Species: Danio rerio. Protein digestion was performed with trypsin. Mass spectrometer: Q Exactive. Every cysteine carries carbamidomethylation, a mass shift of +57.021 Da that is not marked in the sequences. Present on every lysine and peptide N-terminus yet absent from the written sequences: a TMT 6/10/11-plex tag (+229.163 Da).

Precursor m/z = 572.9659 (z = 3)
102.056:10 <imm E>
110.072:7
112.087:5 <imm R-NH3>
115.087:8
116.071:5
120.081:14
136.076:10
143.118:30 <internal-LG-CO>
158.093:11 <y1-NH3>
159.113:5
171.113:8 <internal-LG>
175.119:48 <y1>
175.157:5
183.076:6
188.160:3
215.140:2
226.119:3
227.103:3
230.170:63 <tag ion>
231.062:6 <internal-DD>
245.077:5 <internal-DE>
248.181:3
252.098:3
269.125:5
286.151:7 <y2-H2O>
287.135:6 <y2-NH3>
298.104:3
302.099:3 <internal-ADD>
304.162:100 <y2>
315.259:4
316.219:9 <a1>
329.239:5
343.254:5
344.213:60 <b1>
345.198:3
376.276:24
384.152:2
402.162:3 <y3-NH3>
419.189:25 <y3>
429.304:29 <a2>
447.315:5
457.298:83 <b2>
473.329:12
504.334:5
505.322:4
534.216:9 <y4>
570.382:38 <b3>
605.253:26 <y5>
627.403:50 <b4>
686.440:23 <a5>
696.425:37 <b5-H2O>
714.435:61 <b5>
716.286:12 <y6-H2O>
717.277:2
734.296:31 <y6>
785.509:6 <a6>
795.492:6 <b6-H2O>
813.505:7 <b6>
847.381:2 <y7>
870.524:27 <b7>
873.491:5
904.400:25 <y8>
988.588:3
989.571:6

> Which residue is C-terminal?
Arginine, symbol R.

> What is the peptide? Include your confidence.
NILGSVGIEADDER
ID confidence: 99%

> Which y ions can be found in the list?
y1, y2, y3, y4, y5, y6, y7 and y8.

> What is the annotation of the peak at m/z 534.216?
The ion at m/z 534.216 is y4, corresponding to the last 4 residues (DDER), charge 1+.